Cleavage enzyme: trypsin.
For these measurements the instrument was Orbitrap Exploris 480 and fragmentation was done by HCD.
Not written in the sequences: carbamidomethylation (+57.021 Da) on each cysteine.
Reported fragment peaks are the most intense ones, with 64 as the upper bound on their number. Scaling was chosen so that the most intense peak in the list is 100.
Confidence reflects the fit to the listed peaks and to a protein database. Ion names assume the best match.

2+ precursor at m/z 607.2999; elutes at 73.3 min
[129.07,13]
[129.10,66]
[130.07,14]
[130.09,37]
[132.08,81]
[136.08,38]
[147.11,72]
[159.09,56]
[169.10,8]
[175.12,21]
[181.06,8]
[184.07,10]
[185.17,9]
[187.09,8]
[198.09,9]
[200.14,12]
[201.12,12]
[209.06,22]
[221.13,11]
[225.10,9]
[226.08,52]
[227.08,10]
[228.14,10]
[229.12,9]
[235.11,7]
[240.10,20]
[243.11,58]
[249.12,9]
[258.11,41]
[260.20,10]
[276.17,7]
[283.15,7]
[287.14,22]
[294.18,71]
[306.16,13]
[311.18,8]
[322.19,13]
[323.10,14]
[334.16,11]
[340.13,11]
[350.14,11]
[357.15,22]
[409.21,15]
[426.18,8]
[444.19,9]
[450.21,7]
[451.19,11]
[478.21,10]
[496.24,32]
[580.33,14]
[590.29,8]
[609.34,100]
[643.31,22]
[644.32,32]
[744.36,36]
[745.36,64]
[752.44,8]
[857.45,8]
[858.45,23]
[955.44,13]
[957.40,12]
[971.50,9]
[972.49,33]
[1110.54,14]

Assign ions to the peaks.
147.11: y1, 294.18: y2, 129.10: y1-H2O, 243.11: b2, 226.08: b2-NH3, 130.09: y1-NH3, 744.36: y6, 496.24: y4, 643.31: y5, 357.15: b3, 409.21: y3, 340.13: b3-NH3, 451.19: int TFSD, 350.14: int FSD, 971.50: y8, 225.10: b2-H2O, 857.45: y7, 276.17: y2-H2O

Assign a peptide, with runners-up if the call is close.
NQNITFSDFK
Estimated confidence: 99%